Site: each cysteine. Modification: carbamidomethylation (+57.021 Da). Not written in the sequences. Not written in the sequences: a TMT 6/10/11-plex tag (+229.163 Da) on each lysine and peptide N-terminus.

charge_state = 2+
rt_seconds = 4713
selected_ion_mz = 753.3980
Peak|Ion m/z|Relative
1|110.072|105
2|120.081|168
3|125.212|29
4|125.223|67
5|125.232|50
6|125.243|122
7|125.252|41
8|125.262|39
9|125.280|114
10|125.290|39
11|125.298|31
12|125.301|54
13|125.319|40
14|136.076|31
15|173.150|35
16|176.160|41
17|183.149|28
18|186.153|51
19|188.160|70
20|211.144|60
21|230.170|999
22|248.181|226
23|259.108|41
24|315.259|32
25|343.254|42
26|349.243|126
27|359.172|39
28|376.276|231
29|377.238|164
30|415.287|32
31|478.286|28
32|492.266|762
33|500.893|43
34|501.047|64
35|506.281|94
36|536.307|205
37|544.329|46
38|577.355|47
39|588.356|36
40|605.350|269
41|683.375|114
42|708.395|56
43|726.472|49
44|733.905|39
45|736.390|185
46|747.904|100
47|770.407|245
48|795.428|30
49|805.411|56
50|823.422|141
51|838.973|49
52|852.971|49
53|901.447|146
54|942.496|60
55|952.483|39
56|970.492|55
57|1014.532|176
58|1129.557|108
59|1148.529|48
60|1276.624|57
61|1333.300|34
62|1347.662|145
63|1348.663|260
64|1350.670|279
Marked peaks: {"imm(F)": 120.081, "intact tag": 230.170, "a1": 349.243, "y1": 376.276, "b1": 377.238, "b2": 492.266, "y2": 536.307, "a3": 577.355, "b3": 605.350, "y3": 683.375, "a4": 708.395, "b4": 736.390, "y4": 770.407, "a5": 795.428, "b5-H2O": 805.411, "b5": 823.422, "y5": 901.447, "a6": 942.496, "b6-H2O": 952.483, "b6": 970.492, "y6": 1014.532, "y7": 1129.557}
Likeliest peptide: FDLMSFCK [high, 99%]
Mods: only the fixed ones
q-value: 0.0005
Protein: Lumican (DCN, A0A8C5F7N3)
Neutral mass: 1504.781 Da

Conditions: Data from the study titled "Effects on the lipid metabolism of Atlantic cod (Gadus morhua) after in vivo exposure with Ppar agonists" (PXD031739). Organism(s): Gadus morhua. Sample conditions: material: liver. Digested with trypsin. Instrument: Q Exactive, HCD.